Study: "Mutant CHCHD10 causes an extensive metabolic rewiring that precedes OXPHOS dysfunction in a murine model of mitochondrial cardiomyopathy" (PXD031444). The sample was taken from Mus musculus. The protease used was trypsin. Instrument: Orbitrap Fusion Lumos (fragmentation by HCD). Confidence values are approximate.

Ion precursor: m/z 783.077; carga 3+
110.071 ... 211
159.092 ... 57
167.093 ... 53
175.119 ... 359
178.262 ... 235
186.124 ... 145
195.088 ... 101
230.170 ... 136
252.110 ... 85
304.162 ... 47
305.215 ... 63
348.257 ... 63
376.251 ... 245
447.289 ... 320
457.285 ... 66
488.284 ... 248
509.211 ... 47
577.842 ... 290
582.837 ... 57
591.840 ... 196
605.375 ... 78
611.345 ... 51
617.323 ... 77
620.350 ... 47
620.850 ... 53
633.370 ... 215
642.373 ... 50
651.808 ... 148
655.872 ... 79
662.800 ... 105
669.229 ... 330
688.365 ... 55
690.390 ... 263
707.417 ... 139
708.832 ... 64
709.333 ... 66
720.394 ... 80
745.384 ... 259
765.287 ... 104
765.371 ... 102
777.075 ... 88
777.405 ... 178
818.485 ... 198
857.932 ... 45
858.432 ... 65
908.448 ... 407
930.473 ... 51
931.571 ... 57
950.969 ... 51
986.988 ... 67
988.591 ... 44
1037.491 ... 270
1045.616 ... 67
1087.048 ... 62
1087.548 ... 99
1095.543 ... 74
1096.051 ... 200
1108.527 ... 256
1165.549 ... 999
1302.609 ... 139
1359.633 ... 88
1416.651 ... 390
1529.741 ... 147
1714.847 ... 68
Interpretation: AAWGK(tmtpro)IGGHGAEYGAEALER
Conf.: 99%
Could also be: none found
Chemical formula: C98[13C]7H160N28[15N]2O31; Calculated mass: 2346.2041 Da; Matched intensity: 65%; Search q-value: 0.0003; Residues whose order the peaks leave open: A1-K5, A17-L18
Annotation: {"175.119": "y1", "304.162": "y2", "488.284": "y4", "617.323": "y5", "688.365": "y6", "745.384": "y7", "908.448": "y8", "1037.491": "y9", "1108.527": "y10", "1165.549": "y11", "1302.609": "y12", "651.808": "y12^2+", "1359.633": "y13", "1416.651": "y14", "708.832": "y14^2+", "1529.741": "y15", "765.371": "y15^2+", "818.485": "b5", "931.571": "b6", "988.591": "b7", "1045.616": "b8", "591.840": "b9^2+", "620.350": "b10^2+", "655.872": "b11^2+", "720.394": "b12^2+", "930.473": "b16^2+", "1087.048": "b19^2+", "457.285": "b6-H2O^2+", "582.837": "b9-H2O^2+", "611.345": "b10-H2O^2+", "777.075": "p-H2O^3+", "777.405": "p-NH3^3+", "167.093": "int(GH-CO)", "195.088": "int(GH)", "252.110": "int(GGH)", "110.071": "immonium H", "159.092": "immonium W", "305.215": "cleaved tag", "620.850": "b10^2+ M+1", "709.333": "y14^2+ M+1", "1087.548": "b19^2+ M+1"}